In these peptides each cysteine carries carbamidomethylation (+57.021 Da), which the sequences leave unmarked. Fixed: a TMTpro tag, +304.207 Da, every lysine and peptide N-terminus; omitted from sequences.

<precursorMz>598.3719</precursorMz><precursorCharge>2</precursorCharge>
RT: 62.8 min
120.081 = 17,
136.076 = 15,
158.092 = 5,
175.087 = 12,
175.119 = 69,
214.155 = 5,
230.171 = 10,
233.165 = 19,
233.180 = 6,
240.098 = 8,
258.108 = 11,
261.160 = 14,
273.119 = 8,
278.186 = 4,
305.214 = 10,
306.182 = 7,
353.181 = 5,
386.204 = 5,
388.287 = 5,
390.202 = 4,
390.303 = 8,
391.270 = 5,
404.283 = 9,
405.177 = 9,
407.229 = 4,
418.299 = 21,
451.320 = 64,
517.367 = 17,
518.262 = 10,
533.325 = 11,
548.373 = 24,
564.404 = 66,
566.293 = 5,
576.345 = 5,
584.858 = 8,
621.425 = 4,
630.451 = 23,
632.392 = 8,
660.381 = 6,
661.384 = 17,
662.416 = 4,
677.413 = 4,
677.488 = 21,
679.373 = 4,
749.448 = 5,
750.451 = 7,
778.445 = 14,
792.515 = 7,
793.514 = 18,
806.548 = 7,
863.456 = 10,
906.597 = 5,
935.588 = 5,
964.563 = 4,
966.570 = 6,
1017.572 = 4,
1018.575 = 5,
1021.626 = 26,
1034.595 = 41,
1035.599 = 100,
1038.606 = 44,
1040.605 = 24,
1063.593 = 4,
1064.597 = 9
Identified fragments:
  175.119 y1
  566.293 y4
  679.373 y5
  778.445 y6
  418.299 b1
  517.367 b2
  630.451 b3
  793.514 b4
  906.597 b5
  1021.626 b6
  158.092 y1-NH3
  273.119 y2-NH3
  386.204 y3-NH3
  390.303 a1
  136.076 Y immonium
  305.214 tag ion
Top hit: IVIYIDR (0.90) or LVLYIDR (0.10)
Monoisotopic mass: 1194.7297 Da
Intensity explained: 27%
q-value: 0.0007

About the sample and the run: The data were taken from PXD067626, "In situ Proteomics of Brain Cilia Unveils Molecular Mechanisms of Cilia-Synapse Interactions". Organism(s): Mus musculus. Proteins were digested with trypsin. The fragments were produced by HCD.